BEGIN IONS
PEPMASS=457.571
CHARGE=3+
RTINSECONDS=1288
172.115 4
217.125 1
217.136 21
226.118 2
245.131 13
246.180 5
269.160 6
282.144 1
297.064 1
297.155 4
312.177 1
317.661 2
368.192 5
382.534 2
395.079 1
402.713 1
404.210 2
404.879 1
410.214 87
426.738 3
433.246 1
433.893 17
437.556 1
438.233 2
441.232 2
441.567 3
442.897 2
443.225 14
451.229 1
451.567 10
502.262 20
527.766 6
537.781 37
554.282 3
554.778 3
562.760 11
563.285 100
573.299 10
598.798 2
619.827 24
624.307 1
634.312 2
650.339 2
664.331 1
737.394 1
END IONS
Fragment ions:
y2 +HR	312.177
y5 +GGH	563.285
y5++	282.144
y6 +A	634.312
y6++	317.661
y8++ +GL	402.713
y9++ +A	438.233
y11++ +GA	502.262
y12++ +A	537.781
y13++ +A	573.299
y13+++	382.534
y14+++ +T(-h2o)	410.214
y15++ +A	650.339
y15+++	433.893
b3 +AAT(-h2o)	226.118
b4 +A	297.155
b5 +A	368.192
b9	624.307
b10 +L	737.394
b15++	598.798
a4	269.160
p-H2O+++	451.567
Top hit: AAT(-h2o)AAGAAGLAGGHHR (confidence 85%) or none of these (confidence 15%)
Modifications: dehydration on T3
Molecular formula: C57H91N23O17
Explained intensity: 71%
Protein's organism: Mus musculus
Order taken from the database: G6-A7, G12-H14

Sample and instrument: Species: Mus musculus. Endogenous BAF complex was immunoprecipitated with an anti-Arid1a antibody from mouse embryonic stem cell nuclear extracts and cross-linked on beads with the MS-cleavable cross-linker DSSO to map protein interaction surfaces. Several independent cross-linking experiments were analysed, revealing cross-links among co-purifying Thrap3, Bclaf1 and Erh. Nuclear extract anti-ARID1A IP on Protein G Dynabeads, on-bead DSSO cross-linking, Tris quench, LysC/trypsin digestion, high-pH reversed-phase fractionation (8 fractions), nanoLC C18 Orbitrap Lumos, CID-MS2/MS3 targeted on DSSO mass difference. Sample conditions: strain: mouse embryonic stem cells; material: nuclear extract; treatment: DSSO cross-linking; extract: anti-ARID1A immunoprecipitation, high-pH reversed-phase fractionated. The sample was digested using trypsin. Mass spectrometer: Orbitrap Fusion Lumos. Fragmentation method: CID.